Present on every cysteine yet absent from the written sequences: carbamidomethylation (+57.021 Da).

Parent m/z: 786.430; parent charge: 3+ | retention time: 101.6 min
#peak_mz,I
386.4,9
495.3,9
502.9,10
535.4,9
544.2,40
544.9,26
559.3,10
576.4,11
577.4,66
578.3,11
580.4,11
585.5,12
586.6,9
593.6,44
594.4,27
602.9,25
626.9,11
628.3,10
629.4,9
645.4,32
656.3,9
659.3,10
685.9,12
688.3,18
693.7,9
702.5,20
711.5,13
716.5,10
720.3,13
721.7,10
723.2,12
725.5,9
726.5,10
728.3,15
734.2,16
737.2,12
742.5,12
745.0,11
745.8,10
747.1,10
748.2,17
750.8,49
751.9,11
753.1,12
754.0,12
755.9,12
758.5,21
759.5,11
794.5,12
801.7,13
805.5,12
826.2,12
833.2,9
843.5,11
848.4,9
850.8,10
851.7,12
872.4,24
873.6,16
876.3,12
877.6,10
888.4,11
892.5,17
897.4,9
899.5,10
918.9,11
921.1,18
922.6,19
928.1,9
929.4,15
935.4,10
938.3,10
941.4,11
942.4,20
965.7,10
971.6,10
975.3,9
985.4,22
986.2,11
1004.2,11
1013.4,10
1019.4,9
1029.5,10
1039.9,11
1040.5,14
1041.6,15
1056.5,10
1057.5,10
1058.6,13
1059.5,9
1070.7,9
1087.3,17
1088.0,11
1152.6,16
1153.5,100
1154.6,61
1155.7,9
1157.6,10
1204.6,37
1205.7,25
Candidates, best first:
#1 ASNIK[Label:13C(6)15N(2)]APGEQTVPALNLQNAFR[Label:13C(6)15N(4)] (prob. 0.99)
Share of listed intensity explained: 36%
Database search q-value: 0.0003
Protein match: FACT complex subunit SPT16 (SUPT16H, Q9Y5B9)
Position in protein: 602-623
Protein's organism: Homo sapiens
Measured neutral mass: 2356.268 Da
Order not fixed by the main ion series: A1-Q10, A14-L15, N19-F21
Interpreted peaks: 502.9 b10++, 544.2 b11-H2O++, 577.4 y10++, 593.6 b6 or b12-H2O++, 602.9 b12++, 626.9 y11++, 645.4 y5, 758.5 y6, 759.5 y6 13C, 872.4 y7, 873.6 y7 13C, 921.1 b18++, 1056.5 y9, 1087.3 b21++, 1153.5 y10, 1154.6 y10 13C, 1204.6 b12, 1205.7 b12 13C

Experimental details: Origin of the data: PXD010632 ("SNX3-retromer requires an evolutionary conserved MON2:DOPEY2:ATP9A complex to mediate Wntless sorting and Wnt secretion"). The analysed material came from Homo sapiens. Sample details: strain: RPE-1; material: cell lysate; extract: GFP nanotrap immunoprecipitation; silac channels: GFP (light), GFP-SNX3 (medium), GFP-SNX12 (heavy). Protein digestion was performed with trypsin. Run on LTQ Orbitrap Velos, fragmented with CID. Fragment masses are of low resolution, good to about 0.5 m/z.